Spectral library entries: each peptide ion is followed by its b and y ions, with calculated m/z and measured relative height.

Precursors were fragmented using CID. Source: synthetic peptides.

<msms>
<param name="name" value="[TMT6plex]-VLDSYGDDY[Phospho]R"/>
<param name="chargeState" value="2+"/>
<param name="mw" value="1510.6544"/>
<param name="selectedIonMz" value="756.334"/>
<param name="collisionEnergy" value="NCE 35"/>
<mz_array>1094.520 418.149 557.350 955.319 979.493 533.176 1183.430 329.239 1070.346 442.323 807.445 705.224 644.382 864.466 868.287 1337.550 648.203</mz_array>
<intensity_array>100 92 70 59 34 26 12 11 10 9 8 7 6 4 4 4 2</intensity_array>
<ion>"b8+" "y2+" "b3+" "y7+" "b7+" "y3+" "y9+" "b1+" "y8+" "b2+" "b5+" "y5+" "b4+" "b6+" "y6+" "b9+" "y4+"</ion>
</msms>

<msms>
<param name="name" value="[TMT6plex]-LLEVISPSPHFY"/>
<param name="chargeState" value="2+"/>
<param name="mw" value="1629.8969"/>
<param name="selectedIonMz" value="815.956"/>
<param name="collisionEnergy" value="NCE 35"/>
<mz_array>651.885 725.419 1068.650 884.565 797.533 684.449 563.261 585.381 747.346 834.378 343.254 456.338 1175.573 466.208 1288.657 947.462 1046.531 329.150 1165.703 1302.762 981.618</mz_array>
<intensity_array>100 40 36 31 27 14 13 10 10 8 7 7 6 4 4 3 3 2 2 2 1</intensity_array>
<ion>"b10++" "b11++" "b8+" "b6+" "b5+" "b4+" "y4+" "b3+" "y6+" "y7+" "b1+" "b2+" "y10+" "y3+" "y11+" "y8+" "y9+" "y2+" "b9+" "b10+" "b7+"</ion>
</msms>

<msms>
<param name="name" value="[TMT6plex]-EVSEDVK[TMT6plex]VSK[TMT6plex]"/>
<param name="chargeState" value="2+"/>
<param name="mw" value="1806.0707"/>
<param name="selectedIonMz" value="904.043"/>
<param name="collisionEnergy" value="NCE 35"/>
<mz_array>789.383 1018.703 509.855 724.940 463.308 919.634 1349.804 1133.729 1245.709 359.213 1344.777 562.376 888.451 672.892 1448.872 458.281 567.368 623.358 674.356 675.406 376.276 716.408 545.313 1262.772 1431.810 631.890</mz_array>
<intensity_array>100 75 52 46 24 22 22 21 21 18 18 16 16 15 15 13 13 13 13 12 11 10 8 7 6 4</intensity_array>
<ion>"b5+" "y5+" "y5++" "y9++" "y2+" "y4+" "y8+" "y6+" "b7+" "b1+" "b8+" "y3+" "b6+" "b8++" "y9+" "b2+" "y6++" "b7++" "b4+" "y8++" "y1+" "b9++" "b3+" "y7+" "b9+" "y7++"</ion>
</msms>

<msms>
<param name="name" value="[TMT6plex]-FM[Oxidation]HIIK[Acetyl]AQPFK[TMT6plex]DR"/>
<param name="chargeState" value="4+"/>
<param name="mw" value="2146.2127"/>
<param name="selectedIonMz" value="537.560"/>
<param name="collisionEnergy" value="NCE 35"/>
<mz_array>687.409 630.867 661.333 387.712 331.170 496.303 743.951 658.374 458.608 545.814 446.266 529.307 444.254 524.274 564.826 175.119 420.914 510.295 628.855 774.417 377.239 397.740 419.572</mz_array>
<intensity_array>100 22 20 18 16 15 12 9 8 8 5 5 4 4 3 2 2 2 2 2 1 1 1</intensity_array>
<ion>"y9++" "y8++" "b3+" "b4++" "b3++" "y10+++" "y10++" "b12+++" "y9+++" "y7++" "y5++" "b6++" "b5++" "b2+" "b7++" "y1+" "y8+++" "y6++" "b8++" "b4+" "b1+" "y4++" "b8+++"</ion>
</msms>

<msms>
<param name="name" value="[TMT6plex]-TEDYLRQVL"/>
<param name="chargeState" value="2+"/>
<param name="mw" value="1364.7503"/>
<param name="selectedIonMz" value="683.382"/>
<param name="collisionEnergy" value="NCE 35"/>
<mz_array>575.287 791.477 504.272 617.835 568.301 738.351 851.435 460.260 906.504 1035.547 515.330 628.414 1007.536 331.218</mz_array>
<intensity_array>100 95 39 29 22 20 19 11 11 6 4 4 4 3</intensity_array>
<ion>"b3+" "y6+" "b6++" "b8++" "b7++" "b4+" "b5+" "b2+" "y7+" "y8+" "y4+" "y5+" "b6+" "b1+"</ion>
</msms>

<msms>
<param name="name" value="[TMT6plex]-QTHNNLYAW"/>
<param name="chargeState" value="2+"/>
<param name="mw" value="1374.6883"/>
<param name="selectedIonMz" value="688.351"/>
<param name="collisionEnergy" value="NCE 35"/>
<mz_array>586.307 469.256 550.788 412.714 937.505 666.325 596.335 824.421 1100.569 439.198 276.134 552.282 710.378 355.693 358.229 459.276 205.097 780.367 917.426 1018.474</mz_array>
<intensity_array>100 81 78 24 17 8 7 5 5 4 3 3 3 2 2 2 1 1 1 1</intensity_array>
<ion>"b8++" "b6++" "b7++" "b5++" "b6+" "y5+" "b3+" "b5+" "b7+" "y3+" "y2+" "y4+" "b4+" "b4++" "b1+" "b2+" "y1+" "y6+" "y7+" "y8+"</ion>
</msms>